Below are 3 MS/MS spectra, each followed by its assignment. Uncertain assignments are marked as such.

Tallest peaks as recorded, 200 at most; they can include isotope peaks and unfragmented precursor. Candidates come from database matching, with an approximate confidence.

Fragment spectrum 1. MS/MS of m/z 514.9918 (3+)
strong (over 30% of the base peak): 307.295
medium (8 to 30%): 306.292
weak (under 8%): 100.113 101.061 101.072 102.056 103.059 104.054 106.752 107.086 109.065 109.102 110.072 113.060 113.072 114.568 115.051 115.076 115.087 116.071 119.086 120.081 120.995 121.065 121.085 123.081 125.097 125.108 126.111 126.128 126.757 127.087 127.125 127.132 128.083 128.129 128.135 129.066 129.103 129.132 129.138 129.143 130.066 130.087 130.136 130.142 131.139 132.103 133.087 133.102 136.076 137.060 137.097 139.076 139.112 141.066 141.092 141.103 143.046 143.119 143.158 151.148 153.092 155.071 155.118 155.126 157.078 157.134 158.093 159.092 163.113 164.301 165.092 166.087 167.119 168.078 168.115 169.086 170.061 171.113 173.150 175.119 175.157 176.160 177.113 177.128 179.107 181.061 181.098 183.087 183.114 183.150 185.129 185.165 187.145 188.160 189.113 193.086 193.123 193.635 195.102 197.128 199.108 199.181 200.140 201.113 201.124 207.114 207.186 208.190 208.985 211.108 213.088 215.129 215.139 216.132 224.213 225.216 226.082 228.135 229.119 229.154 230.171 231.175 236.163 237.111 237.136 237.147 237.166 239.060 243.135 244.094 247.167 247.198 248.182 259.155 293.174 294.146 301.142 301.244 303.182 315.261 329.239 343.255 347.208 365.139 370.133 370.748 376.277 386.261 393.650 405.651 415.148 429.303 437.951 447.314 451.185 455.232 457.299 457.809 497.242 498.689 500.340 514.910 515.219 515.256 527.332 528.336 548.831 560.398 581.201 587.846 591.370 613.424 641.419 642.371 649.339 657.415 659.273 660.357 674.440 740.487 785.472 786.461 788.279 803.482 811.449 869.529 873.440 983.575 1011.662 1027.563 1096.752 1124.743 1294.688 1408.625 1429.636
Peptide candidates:
  (+229.16)-VQALVENLAK(+229.16) 0.99
PTMs: a TMT 6/10/11-plex tag on the N-terminus and a TMT 6/10/11-plex tag on K10; Elemental formula: C64[13C]8H125N15[15N]2O19; Bond coverage: 9 of 9; Stretches of unproven order: none
Fragment annotation: 101.07: Imm-Q, 102.06: Imm-E, 103.06: Imm-E 13C, 126.13: tag reporter, 127.13: tag reporter, 127.13: tag reporter, 128.13: tag reporter, 128.14: tag reporter, 129.13: tag reporter, 129.14: tag reporter, 129.14: tag reporter, 130.14: tag reporter, 130.14: tag reporter, 131.14: tag reporter, 230.17: intact tag, 231.18: intact tag 13C, 301.24: a1+, 329.24: b1+, 376.28: y1+, 429.30: a2+, 447.31: y2+, 457.30: b2+, 500.34: a3+, 528.34: b3+, 560.40: y3+, 613.42: a4+, 641.42: b4+, 657.42: y4-NH3+, 674.44: y4+, 740.49: b5+, 785.47: y5-H2O+, 786.46: y5-NH3+, 803.48: y5+, 869.53: b6+, 983.58: b7+

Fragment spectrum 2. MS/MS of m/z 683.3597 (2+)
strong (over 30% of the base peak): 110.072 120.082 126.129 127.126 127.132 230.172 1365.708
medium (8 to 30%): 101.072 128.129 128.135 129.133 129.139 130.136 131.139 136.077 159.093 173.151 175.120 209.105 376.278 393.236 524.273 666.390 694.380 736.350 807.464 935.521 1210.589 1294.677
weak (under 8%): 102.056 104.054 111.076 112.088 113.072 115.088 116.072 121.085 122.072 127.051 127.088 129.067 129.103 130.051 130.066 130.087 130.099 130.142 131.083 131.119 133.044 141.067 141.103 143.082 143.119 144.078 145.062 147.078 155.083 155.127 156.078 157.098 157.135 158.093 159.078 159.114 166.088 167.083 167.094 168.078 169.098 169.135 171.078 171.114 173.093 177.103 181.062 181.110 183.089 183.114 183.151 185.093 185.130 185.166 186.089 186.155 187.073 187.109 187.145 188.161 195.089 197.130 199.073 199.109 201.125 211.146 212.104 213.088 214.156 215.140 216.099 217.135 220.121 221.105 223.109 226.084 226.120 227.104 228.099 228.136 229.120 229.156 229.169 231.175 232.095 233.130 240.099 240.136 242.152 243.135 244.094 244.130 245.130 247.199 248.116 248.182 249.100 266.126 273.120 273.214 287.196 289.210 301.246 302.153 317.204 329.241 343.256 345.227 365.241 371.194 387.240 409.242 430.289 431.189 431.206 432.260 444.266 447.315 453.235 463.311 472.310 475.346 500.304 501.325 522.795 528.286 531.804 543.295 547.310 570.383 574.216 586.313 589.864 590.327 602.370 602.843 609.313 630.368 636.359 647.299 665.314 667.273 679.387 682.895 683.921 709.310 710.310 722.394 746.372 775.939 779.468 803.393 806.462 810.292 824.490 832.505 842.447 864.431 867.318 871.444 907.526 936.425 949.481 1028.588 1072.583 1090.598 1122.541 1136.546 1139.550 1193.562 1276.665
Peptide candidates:
  EGMLPHAERIGR 0.45
Fragment annotation: 102.06: a1+, 104.05: Imm-M, 110.07: Imm-H, 111.08: Imm-H 13C, 112.09: Imm-R-NH3, 126.13: tag reporter, 127.13: tag reporter, 127.13: tag reporter, 128.13: tag reporter, 128.14: tag reporter, 129.13: tag reporter, 129.14: tag reporter, 130.14: tag reporter, 130.14: tag reporter, 131.14: tag reporter, 158.09: y1-NH3+, 159.08: a2+, 175.12: y1+, 187.07: b2+, 302.15: int GML, 345.23: y3+, 501.33: y4+, 590.33: y10++, 630.37: y5+, 647.30: b6-H2O+, 665.31: b6+, 736.35: b7+, 935.52: y8+, 1365.71: precursor+

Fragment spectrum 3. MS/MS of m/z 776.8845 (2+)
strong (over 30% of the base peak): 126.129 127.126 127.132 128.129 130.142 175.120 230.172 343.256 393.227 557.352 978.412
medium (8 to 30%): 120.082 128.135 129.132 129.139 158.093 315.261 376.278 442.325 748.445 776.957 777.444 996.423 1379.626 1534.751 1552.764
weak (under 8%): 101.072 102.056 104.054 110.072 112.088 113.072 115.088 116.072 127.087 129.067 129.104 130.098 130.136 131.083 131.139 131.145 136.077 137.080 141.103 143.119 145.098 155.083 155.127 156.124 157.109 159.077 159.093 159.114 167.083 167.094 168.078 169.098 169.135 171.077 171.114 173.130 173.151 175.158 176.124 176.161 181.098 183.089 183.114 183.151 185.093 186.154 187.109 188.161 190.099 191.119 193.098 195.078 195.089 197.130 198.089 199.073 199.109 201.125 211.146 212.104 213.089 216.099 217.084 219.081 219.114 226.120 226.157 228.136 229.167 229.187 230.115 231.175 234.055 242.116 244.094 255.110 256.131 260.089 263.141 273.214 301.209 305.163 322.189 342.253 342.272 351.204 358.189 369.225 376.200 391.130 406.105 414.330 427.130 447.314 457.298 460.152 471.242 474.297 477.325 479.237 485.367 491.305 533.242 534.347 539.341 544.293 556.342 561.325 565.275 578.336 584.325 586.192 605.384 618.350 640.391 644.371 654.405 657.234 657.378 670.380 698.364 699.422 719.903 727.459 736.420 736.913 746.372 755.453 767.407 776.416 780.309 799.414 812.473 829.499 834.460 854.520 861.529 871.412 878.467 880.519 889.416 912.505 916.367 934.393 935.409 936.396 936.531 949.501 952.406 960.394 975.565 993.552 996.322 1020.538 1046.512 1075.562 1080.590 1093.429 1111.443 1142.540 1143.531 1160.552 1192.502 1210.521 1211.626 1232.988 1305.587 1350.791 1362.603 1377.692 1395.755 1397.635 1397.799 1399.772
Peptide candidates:
  (+229.16)-IVDP(+15.99)TGC(+57.02)GDAFR 0.30
Fragment annotation: 112.09: Imm-R-NH3, 120.08: Imm-F, 126.13: tag reporter, 127.13: tag reporter, 127.13: tag reporter, 128.13: tag reporter, 128.14: tag reporter, 129.13: tag reporter, 129.14: tag reporter, 130.14: tag reporter, 130.14: tag reporter, 131.08: int TG-CO, 131.14: tag reporter, 131.15: tag reporter, 157.11: y1-H2O+, 158.09: y1-NH3+, 159.08: int TG, 175.12: y1+, 176.12: y1+ 13C, 191.12: int AF-CO, 219.11: int AF, 230.17: intact tag, 231.18: intact tag 13C, 244.09: int GDA, 305.16: y2-NH3+, 315.26: a1+, 322.19: y2+, 343.26: b1+, 376.20: y3-NH3+, 393.23: y3+, 414.33: a2+, 442.33: b2+, 539.34: b3-H2O+, 557.35: b3+, 565.28: y5+, 978.41: y9-H2O+, 996.42: y9+, 1111.44: y10+, 1142.54: b9-H2O+, 1160.55: b9+, 1192.50: y11-H2O+, 1210.52: y11+, 1552.76: precursor+

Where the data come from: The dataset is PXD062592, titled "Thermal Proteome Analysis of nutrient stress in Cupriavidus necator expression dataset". The analysed material came from Cupriavidus necator H16. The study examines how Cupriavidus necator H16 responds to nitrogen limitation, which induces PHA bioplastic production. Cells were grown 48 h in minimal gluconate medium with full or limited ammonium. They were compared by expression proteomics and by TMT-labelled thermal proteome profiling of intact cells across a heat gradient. Protease for the digest: trypsin. For these measurements the instrument was Q Exactive. The software merged each recognised isotope cluster into one peak at charge 1.